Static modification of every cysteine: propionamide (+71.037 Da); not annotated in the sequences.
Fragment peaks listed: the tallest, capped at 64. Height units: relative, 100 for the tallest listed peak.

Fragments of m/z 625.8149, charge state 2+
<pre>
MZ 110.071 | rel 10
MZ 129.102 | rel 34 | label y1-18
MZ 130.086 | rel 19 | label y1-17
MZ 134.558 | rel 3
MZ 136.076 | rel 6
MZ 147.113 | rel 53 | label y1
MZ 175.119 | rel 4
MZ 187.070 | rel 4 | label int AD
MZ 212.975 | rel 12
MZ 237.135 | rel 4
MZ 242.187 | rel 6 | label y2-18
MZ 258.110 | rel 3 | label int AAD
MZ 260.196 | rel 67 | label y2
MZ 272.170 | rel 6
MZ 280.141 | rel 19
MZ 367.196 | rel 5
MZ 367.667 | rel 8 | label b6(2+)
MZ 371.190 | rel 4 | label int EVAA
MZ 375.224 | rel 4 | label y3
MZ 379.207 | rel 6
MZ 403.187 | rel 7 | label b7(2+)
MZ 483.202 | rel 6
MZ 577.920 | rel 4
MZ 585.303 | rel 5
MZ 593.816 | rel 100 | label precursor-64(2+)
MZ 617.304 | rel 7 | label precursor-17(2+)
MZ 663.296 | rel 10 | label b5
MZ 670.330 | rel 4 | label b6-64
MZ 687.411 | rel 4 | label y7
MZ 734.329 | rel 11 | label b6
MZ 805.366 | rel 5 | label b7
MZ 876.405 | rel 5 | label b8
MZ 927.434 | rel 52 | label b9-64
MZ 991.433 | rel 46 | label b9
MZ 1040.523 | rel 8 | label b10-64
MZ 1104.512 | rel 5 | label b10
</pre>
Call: RMM[+15.9949]EVAAADIK
Posterior probability: 50%
Alternatives: RM[+15.9949]MEVAAADIK [45%]

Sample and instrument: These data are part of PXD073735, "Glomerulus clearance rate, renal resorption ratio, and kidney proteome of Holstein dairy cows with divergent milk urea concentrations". The sample comes from Bos taurus. Sample details: strain: German Holstein; material: kidney cortex and medulla; medium: total mixed ration, 15% crude protein. Protease used: trypsin. Mass spectrometer used: Q Exactive HF.